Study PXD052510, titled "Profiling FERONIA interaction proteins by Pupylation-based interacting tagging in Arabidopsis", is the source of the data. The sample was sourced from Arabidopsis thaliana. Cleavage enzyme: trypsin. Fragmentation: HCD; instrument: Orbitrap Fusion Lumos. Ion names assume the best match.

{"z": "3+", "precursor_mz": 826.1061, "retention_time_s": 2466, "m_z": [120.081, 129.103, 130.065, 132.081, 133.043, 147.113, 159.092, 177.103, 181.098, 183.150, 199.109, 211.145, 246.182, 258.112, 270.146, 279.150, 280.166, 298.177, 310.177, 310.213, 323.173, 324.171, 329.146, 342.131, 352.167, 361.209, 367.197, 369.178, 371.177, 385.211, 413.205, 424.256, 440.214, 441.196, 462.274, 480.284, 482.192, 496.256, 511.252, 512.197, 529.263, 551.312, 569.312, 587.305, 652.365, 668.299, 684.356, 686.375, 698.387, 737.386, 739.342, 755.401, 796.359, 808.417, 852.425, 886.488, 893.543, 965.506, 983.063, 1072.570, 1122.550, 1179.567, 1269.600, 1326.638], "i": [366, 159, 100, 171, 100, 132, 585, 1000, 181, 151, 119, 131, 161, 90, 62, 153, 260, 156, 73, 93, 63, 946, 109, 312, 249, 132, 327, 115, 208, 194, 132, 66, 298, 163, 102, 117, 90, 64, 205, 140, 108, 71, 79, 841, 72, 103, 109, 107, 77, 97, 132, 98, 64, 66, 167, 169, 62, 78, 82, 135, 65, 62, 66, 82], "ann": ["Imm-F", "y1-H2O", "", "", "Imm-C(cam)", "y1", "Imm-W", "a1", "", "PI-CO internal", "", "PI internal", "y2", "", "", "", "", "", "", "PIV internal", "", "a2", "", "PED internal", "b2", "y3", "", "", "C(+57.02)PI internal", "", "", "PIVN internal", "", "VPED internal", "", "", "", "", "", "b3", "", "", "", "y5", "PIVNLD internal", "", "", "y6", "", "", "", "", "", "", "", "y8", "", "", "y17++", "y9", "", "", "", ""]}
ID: (+57.02)-FFC(+57.02)PIVNLDKLWSLVPEDVK (40%)
Neutral mass: 2475.296 Da